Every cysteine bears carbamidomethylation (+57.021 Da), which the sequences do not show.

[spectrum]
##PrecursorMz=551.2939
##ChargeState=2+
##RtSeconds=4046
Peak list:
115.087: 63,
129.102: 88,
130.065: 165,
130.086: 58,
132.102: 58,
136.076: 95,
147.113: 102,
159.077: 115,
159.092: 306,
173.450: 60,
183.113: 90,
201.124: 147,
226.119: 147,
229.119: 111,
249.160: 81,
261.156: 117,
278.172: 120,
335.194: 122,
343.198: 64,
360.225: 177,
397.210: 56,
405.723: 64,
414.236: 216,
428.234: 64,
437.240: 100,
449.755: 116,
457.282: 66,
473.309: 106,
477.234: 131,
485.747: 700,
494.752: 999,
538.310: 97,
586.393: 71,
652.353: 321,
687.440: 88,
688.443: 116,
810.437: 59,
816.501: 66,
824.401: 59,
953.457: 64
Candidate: RRLENWDI
P(correct): 95%
Elemental formula: C48H76N16O14; Calculated monoisotopic mass: 1100.5727 Da; Precursor mass error: +0.5 ppm; Explained intensity: 36%; Bonds covered: 4 of 7; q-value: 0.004; Organism: Fusobacterium nucleatum; Stretches of unproven order: R1-E4
What each peak is: y1 at 132.102, W immonium at 159.092, y2-H2O at 229.119, b4^2 at 278.172, b5^2 at 335.194, b6^2 at 428.234, b7-NH3^2 at 477.234, b7^2 at 485.747, b4-NH3 at 538.310, b5-NH3 at 652.353, b7-NH3 at 953.457
Probable second peptide in the scan: DAPQTLINVK, charge 2, m/z 549.81; its peaks: y1 at 147.113, y3 at 360.225, y4 at 473.309, y5 at 586.393, y6 at 687.440

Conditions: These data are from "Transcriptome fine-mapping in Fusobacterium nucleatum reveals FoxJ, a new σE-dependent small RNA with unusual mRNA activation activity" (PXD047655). The sample material stems from Fusobacterium nucleatum subsp. nucleatum ATCC 23726. The sample: strain: ATCC 23726; material: cells; genome: NZ_CP028109.1. The protease here was trypsin. Instrument: Orbitrap Fusion; fragmentation: HCD.